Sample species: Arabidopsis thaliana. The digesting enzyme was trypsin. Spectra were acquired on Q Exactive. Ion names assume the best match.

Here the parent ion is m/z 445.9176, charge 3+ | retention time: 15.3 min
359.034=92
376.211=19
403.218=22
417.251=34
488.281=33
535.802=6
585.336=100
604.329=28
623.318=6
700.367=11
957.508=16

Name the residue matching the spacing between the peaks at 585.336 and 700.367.
Difference 115.031, in line with aspartate (D) (residue mass 115.027).

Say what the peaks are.
417.251,y3 +LER
488.281,y4 +A
585.336,y5 +P
700.367,y6 +D
957.508,y8 +EK
535.802,y9^2 +I
604.329,y10^2 +H
376.211,b6^2

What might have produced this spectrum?
KHIEKDPALER (near certain)

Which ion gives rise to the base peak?
The annotation at m/z 585.336 is y5, which stands for the last 5 residues (PALER), charge 1+.

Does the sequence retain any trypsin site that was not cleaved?
2 altogether: after K1 and K5.

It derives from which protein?
Chaperone protein ClpC1, chloroplastic (CLPC1, Q9FI56), residues 416 to 426 (shared; other genes: 4).

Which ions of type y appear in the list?
y3, y4, y5, y6, y8, y9 and y10.